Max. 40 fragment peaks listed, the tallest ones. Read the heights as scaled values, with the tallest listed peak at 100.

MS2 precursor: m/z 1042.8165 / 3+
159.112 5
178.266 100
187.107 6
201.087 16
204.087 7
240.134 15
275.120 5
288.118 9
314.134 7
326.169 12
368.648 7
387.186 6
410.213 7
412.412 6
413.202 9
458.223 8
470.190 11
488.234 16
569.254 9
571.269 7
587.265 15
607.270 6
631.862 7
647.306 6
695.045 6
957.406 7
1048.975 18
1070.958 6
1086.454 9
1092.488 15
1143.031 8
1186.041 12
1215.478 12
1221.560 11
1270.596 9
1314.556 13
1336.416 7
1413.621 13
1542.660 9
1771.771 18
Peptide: VSAEAEVASVSPEVTQEVVEEHC[Propionamide]ASPEDK (70%)
Neutral mass: 3125.428 Da
Peak labels:
488.234  y4
957.406  y8
1086.454  y9
1215.478  y10
1314.556  y11
1413.621  y12
1542.660  y13
1771.771  y15
1048.975  y18++
1092.488  y19++
1270.596  y23++
187.107  b2
387.186  b4
458.223  b5
587.265  b6
240.134  b3-H2O
569.254  b6-H2O
159.112  a2
201.087  internal-AE
288.118  internal-SAE
314.134  internal-SPE
326.169  internal-PEV
413.202  internal-VSPE

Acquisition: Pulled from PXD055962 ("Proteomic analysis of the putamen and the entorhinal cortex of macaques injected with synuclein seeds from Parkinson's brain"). Conditions of this sample: organism: Papio (baboon). The digestion used trypsin. MS2 spectra: HCD, acquired on Orbitrap Fusion Lumos.